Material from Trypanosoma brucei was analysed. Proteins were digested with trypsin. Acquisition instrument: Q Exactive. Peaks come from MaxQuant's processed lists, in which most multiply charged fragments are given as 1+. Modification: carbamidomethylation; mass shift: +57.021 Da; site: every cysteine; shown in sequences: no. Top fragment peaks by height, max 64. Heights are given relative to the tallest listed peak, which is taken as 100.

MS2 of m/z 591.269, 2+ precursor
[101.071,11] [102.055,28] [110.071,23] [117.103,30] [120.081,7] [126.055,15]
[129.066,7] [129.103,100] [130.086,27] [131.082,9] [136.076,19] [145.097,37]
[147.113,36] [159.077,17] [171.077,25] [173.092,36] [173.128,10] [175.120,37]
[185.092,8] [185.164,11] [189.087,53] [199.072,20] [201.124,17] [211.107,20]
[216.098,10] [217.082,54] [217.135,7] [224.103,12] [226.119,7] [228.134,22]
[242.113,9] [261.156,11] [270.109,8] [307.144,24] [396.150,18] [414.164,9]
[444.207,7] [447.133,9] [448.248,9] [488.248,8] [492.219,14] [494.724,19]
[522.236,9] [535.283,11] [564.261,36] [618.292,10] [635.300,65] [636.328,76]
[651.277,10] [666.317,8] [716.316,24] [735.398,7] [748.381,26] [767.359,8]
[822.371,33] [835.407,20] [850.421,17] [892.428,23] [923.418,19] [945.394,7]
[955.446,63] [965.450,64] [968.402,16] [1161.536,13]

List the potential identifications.
* SEDDVTSTTAR: confident

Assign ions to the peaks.
imm E 102.06
y1 175.12
a2 189.09
b2-H2O 199.07
b2 217.08
b4 447.13
y4 448.25
y5 535.28
y6 636.33
y7 735.40
y8 850.42
y9 965.45